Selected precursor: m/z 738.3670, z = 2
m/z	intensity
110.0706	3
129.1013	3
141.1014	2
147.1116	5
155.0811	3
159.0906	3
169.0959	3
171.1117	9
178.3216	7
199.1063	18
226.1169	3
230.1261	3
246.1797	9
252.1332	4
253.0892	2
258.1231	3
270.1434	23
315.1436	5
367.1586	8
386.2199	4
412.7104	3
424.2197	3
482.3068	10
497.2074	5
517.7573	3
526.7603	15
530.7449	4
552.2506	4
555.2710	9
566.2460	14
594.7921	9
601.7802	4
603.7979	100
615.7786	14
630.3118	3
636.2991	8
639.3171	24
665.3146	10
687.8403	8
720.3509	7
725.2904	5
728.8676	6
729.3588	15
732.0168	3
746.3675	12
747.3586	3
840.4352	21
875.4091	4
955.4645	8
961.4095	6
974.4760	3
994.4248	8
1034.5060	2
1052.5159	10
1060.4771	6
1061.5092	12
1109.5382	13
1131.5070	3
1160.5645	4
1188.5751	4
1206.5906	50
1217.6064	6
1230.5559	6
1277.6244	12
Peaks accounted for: 147.1116: y1+ +K, 246.1797: y2+ +V, 482.3068: y4+ +HV, 840.4352: y7+ +GWD, 955.4645: y8+ +N(+0.98), 1052.5159: y9+ +P, 526.7603: y9++, 1109.5382: y10+ +G, 555.2710: y10++, 1206.5906: y11+ +P, 603.7979: y11++, 1277.6244: y12+ +A, 639.3171: y12++, 687.8403: y13++ +P, 199.1063: b2+ +TP, 270.1434: b3+ +A, 424.2197: b5+ +PG, 636.2991: b7+ +PN(+0.98), 994.4248: b10+ +GWD, 566.2460: b11++ +H, 1230.5559: b12+ +V, 615.7786: b12++, 665.3146: b13++ +V, 129.1013: y1-H2O+, 1034.5060: y9-H2O+, 517.7573: y9-H2O++, 1188.5751: y11-H2O+, 594.7921: y11-H2O++, 630.3118: y12-H2O++, 252.1332: b3-H2O+, 171.1117: a2+, 729.3588: p-H2O++, 141.1014: int. PA-CO, 155.0811: int. PG, 169.0959: int. PA, 226.1169: int. APG, 367.1586: int. PGPN(+0.98), 110.0706: Imm-H, 159.0906: Imm-W
Interpretation: TPAPGPN(+0.98)GWDHVVK - high
Modifications: deamidation on N7
Monoisotopic mass: 1474.7205 Da
Error: -0.7 ppm
Measured neutral mass: 1474.719 Da
Residues whose order the peaks leave open: G8-D10

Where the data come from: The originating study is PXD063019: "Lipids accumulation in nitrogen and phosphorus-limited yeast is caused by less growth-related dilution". Species in the dataset: Yarrowia lipolytica and Rhodotorula toruloides. The sample: strain: IFO0880; material: cells; method: label-free data-dependent acquisition, Orbitrap Fusion Lumos. Enzymatic digestion was performed using trypsin. Dissociation method: HCD.